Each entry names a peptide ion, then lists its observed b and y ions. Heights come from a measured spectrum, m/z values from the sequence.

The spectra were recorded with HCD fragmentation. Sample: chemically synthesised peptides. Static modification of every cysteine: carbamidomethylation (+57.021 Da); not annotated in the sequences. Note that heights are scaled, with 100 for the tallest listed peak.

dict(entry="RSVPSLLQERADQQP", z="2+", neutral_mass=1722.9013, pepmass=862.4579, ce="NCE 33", moz=np.array([1567.81, 1480.79, 1480.78, 1381.71, 1084.54, 1010.56, 971.45, 881.52, 804.93, 753.46, 740.90, 740.89, 714.35, 691.36, 676.87, 640.38, 619.35, 583.84, 527.29, 343.21, 244.14, 116.07]), abundance=np.array([3, 2, 2, 6, 2, 4, 1, 4, 13, 5, 7, 7, 4, 1, 100, 4, 2, 5, 1, 8, 2, 4]), annotation=["y14", "b13", "y13", "y12", "y9", "b9", "y8", "b8", "b14^2+", "b7", "b13^2+", "y13^2+", "y6", "y12^2+", "b12^2+", "b6", "b11^2+", "b10^2+", "b5", "b3", "b2", "y1"])

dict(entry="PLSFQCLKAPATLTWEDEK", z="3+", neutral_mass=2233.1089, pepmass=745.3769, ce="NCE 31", moz=np.array([1388.71, 1260.61, 1189.57, 1092.52, 1069.04, 1045.55, 1021.48, 1012.49, 974.51, 968.98, 895.44, 846.42, 831.41, 807.35, 751.40, 733.33, 714.39, 706.30, 630.81, 595.29, 573.30, 523.28, 520.22, 445.24, 391.18, 298.18, 276.16, 211.14, 147.11]), abundance=np.array([19, 39, 96, 21, 31, 24, 36, 83, 17, 17, 17, 34, 19, 56, 22, 14, 19, 31, 12, 47, 17, 34, 24, 13, 27, 39, 35, 100, 46]), annotation=["y12", "y11", "y10", "y9", "y18^2+", "b9", "y8", "y17^2+", "b8", "y16^2+", "y15^2+", "b7", "y14^2+", "y6", "y13^2+", "b6", "b13^2+", "y5", "y11^2+", "y10^2+", "b5", "b9^2+", "y4", "b4", "y3", "b3", "y2", "b2", "y1"])

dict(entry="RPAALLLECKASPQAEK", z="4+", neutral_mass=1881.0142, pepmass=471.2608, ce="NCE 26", moz=np.array([858.47, 743.90, 735.49, 730.37, 687.36, 659.34, 655.87, 630.82, 622.40, 579.31, 576.83, 574.27, 572.30, 536.30, 509.75, 509.32, 475.25, 458.57, 429.74, 420.88, 396.24, 368.25, 347.19, 311.71, 286.66, 276.16, 255.16, 147.11]), abundance=np.array([7, 3, 4, 12, 27, 16, 6, 100, 57, 3, 3, 43, 18, 4, 31, 99, 2, 3, 4, 10, 36, 6, 6, 7, 9, 5, 5, 26]), annotation=["y8", "y13^2+", "b7", "y7", "y12^2+", "y6", "b12^2+", "y11^2+", "b6", "b16^3+", "b10^2+", "y10^2+", "y5", "b15^3+", "y9^2+", "b5", "y4", "y12^3+", "y8^2+", "y11^3+", "b4", "b7^2+", "y3", "b6^2+", "y5^2+", "y2", "b5^2+", "y1"])

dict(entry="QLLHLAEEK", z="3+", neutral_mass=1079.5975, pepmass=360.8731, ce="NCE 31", moz=np.array([726.38, 589.32, 492.29, 476.78, 476.24, 420.23, 405.20, 363.69, 276.16, 242.15, 147.11]), abundance=np.array([19, 88, 1, 2, 78, 27, 17, 100, 67, 2, 71]), annotation=["y6", "y5", "b4", "y8^2+", "y4", "y7^2+", "y3", "y6^2+", "y2", "b2", "y1"])